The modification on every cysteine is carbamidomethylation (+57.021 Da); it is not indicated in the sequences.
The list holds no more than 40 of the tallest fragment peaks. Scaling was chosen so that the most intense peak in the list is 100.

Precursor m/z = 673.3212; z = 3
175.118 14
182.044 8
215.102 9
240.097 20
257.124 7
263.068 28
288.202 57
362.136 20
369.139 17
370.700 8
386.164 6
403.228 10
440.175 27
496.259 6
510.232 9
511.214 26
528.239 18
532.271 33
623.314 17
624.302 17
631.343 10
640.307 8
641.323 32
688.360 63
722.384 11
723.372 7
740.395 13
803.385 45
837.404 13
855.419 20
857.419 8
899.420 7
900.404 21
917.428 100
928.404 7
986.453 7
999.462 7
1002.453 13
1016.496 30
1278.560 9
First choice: QQEAALVDM[+15.9949]VNDGVEDLR
Confidence: 99%
Chemical formula: C82H136N24O33S | Mass error: -0.2 ppm | Explained intensity: 92% | Backbone bonds with an ion: 15 of 17
Matched peaks: y1 = 175.118, internal VD = 215.102, b2-NH3 = 240.097, b2 = 257.124, internal DM[+15.9949] = 263.068, y2 = 288.202, internal VDM[+15.9949] = 362.136, b3-NH3 = 369.139, b3 = 386.164, y3 = 403.228, b4-NH3 = 440.175, b5-H2O = 510.232, b5-NH3 = 511.214, b5 = 528.239, y4 = 532.271, b6-H2O = 623.314, b6-NH3 = 624.302, y5 = 631.343, b6 = 641.323, y6 = 688.360, b7-H2O = 722.384, b7 = 740.395, y7 = 803.385, b8-H2O = 837.404, b8 = 855.419, y8-H2O = 899.420, y8-NH3 = 900.404, y8 = 917.428, y9-NH3 = 999.462, b9 = 1002.453, y9 = 1016.496, y11 = 1278.560

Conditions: The sample is from Homo sapiens. Ion dissociation was performed by HCD.